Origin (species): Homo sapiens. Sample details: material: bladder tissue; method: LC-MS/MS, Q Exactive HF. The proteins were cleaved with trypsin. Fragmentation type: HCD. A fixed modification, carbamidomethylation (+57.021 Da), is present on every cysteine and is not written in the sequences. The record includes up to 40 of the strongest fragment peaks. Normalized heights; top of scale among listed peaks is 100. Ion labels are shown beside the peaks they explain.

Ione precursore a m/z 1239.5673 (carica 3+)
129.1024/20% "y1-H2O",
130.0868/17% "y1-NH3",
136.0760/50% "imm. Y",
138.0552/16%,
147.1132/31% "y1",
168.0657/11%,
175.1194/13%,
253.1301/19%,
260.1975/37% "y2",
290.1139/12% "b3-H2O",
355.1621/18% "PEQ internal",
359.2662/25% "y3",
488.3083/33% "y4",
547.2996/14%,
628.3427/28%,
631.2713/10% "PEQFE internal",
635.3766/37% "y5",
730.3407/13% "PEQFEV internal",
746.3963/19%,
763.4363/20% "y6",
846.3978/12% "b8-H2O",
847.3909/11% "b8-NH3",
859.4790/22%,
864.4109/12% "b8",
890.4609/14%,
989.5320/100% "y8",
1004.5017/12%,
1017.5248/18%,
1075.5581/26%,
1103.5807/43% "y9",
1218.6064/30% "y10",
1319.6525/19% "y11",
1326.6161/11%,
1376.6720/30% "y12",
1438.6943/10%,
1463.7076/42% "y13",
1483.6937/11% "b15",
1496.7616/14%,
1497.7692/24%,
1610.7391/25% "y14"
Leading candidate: YGSLNSLESTSSSGIGSYSTQM(ox)SGTDNPEQFEVLK
How sure: 90%
Also possible: n/a
PTMs: oxidation on M22 | Chemical formula: C156H242N40O63S | Mass error: +3.2 ppm | Share of listed intensity explained: 71% | Bond coverage: 15 of 34 | Organism: Homo sapiens | Order not shown by the fragments: Y1-E8, S9-I15, G16-Q21, P28-E29